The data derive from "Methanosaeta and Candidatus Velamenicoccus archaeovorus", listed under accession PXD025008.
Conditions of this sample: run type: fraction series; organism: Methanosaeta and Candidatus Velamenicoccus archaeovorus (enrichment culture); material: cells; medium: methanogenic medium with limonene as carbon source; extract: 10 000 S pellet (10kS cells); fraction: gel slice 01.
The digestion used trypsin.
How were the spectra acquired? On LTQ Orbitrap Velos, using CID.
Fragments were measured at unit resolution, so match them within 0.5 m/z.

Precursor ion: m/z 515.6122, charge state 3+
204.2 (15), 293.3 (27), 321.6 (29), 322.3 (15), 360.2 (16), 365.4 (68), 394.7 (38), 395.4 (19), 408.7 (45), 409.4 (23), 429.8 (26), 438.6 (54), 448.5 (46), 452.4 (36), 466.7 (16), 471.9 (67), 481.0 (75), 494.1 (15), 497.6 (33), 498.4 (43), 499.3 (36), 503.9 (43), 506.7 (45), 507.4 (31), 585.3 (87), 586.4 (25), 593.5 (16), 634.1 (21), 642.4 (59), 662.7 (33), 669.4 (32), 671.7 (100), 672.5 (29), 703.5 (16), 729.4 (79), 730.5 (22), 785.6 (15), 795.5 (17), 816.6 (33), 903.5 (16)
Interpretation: LAHAYLFSGPQGVGK - 99%
Mods: none
Elemental formula: C72H109N19O19
Calculated monoisotopic mass: 1543.8147 Da
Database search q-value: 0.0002
Residues the ladder does not order: L1-L6, P10-Q11, G12-V13, G14-K15
Peaks accounted for: 204.2 is y_2 | 293.3 is y_6²⁺ | 321.6 is y_7²⁺ | 360.2 is y_4 | 365.4 is y_8²⁺ | 408.7 is b_7²⁺ | 429.8 is y_9-H2O²⁺ | 438.6 is y_9²⁺ | 452.4 is b_8²⁺ | 481.0 is b_9²⁺ | 585.3 is y_6 | 586.4 is y_6+i | 593.5 is b_11²⁺ | 642.4 is y_7 | 669.4 is b_6 | 671.7 is b_13²⁺ | 729.4 is y_8 | 730.5 is y_8+i | 816.6 is b_7 | 903.5 is b_8